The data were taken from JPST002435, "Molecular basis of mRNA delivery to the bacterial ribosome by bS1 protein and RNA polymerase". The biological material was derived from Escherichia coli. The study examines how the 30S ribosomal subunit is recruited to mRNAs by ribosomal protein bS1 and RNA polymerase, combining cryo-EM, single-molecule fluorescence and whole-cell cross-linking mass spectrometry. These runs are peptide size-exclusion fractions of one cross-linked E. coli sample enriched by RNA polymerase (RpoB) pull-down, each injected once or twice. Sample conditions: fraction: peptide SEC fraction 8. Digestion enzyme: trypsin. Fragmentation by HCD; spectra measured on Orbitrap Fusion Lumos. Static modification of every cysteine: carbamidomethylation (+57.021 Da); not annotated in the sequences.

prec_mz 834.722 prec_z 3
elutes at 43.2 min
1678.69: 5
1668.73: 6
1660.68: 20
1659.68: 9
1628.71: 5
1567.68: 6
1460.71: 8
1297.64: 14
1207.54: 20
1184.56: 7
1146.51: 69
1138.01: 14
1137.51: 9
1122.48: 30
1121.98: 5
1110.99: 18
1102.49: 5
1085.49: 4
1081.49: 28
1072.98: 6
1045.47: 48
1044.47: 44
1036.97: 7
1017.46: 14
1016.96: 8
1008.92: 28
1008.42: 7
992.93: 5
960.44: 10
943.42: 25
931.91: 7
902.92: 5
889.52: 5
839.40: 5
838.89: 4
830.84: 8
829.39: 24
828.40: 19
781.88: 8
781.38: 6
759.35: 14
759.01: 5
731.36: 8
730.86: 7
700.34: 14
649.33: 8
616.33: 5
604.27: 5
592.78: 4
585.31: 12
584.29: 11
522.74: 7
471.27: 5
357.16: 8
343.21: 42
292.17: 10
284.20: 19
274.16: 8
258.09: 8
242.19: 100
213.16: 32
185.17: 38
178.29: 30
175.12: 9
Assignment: unknown